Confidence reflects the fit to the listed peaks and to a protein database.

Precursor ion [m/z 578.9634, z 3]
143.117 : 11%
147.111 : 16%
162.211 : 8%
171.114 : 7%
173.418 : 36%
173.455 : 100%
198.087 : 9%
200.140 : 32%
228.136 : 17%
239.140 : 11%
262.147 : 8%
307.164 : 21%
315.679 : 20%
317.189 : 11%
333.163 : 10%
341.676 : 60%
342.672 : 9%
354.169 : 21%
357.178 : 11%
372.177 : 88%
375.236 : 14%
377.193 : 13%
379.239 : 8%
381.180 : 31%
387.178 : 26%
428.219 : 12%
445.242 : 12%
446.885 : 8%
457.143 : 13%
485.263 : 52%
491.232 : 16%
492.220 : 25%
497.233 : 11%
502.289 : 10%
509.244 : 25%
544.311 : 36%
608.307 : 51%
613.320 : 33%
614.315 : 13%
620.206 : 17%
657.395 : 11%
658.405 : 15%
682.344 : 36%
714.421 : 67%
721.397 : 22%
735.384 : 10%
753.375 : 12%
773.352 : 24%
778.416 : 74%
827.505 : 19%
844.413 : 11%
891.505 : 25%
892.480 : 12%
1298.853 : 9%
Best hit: [Acetyl]-ITDLQC[Carbamidomethyl]ALGIVQM[Oxidation]SK - 0.90
PTMs: acetylation on the N-terminus, carbamidomethylation on C6 and oxidation on M13; Chemical formula: C73H127N19O25S2; Monoisotopic mass: 1733.8692 Da; Precursor error: -0.5 ppm; Share of listed intensity explained: 60%; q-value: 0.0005; Source protein: UDP-4-keto-6-deoxy-N-acetylglucosamine 4-aminotransferase (pseC, D5RFF7); Order taken from the database: I1-D3, M13-S14
Labelled peaks: 143.117 = int. LG-CO, 147.111 = y1, 171.114 = int. LG, 200.140 = int. VQ-CO, 228.136 = int. VQ, 239.140 = b2-H2O, 354.169 = b3-H2O, 357.178 = int. DLQ, 372.177 = b3, 381.180 = y3, 445.242 = y4-CH4SO, 485.263 = b4, 491.232 = y4-H2O, 492.220 = y4-NH3, 509.244 = y4, 544.311 = y5-CH4SO, 608.307 = y5, 613.320 = b5, 657.395 = y6-CH4SO, 682.344 = y12++, 714.421 = y7-CH4SO, 721.397 = y6, 773.352 = b6, 778.416 = y7, 827.505 = y8-CH4SO, 891.505 = y8

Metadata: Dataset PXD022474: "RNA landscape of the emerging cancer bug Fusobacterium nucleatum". This one is from Fusobacterium nucleatum subsp. nucleatum ATCC 23726. Sample conditions: strain: ATCC 23726. Cleavage enzyme: trypsin. Recorded with HCD fragmentation (instrument: Orbitrap Fusion).